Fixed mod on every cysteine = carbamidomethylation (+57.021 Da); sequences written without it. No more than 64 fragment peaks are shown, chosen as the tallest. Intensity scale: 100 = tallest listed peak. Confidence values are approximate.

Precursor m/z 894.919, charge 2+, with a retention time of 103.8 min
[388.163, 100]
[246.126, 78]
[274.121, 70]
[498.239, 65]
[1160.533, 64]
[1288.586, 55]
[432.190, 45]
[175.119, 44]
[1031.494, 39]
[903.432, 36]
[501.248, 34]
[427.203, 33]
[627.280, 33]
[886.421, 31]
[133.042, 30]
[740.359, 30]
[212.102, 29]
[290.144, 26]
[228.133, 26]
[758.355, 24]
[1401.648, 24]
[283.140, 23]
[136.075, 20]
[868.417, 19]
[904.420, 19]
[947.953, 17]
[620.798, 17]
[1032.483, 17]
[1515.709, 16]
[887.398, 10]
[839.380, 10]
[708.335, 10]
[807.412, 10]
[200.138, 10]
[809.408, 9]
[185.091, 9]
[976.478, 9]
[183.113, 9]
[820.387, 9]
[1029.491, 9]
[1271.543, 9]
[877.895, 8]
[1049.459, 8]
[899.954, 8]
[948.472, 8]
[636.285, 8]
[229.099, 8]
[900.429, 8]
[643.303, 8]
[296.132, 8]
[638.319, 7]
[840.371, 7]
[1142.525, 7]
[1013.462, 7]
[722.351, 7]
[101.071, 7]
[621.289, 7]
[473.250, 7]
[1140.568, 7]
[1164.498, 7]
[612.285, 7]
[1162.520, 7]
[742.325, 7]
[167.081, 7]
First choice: CLNLQEQYLEAHDR - 0.99
Modified residues: only the fixed ones
Chemical formula: C75H117N23O26S
Calculated mass: 1787.8261 Da
Bonds covered: 12 of 13
Protein match: Nuclear autoantigenic sperm protein (NASP, P49321)
Protein positions: 568-581
Taxon: Homo sapiens
Residues the ladder does not order: C1-L2
Interpreted peaks: {"175.119": "y1", "290.144": "y2", "427.203": "y3", "498.239": "y4", "627.280": "y5", "740.359": "y6", "903.432": "y7", "1031.494": "y8", "1160.533": "y9", "1288.586": "y10", "1401.648": "y11", "1515.709": "y12", "274.121": "b2", "388.163": "b3", "501.248": "b4", "758.355": "b6", "886.421": "b7", "1049.459": "b8", "722.351": "y6-H2O", "1013.462": "y8-H2O", "1142.525": "y9-H2O", "1271.543": "y10-NH3", "636.285": "y10-NH3^2", "612.285": "b5-NH3", "133.042": "a1", "246.126": "a2", "473.250": "a4", "200.138": "int LN-CO", "228.133": "int LN", "101.071": "Imm-Q", "136.075": "Imm-Y"}

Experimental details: In terms of species, the sample is from Homo sapiens. The sample: material: colorectal tissue, microdissected cells (FFPE); clinical group: cancer. The peptide ions were fragmented by HCD.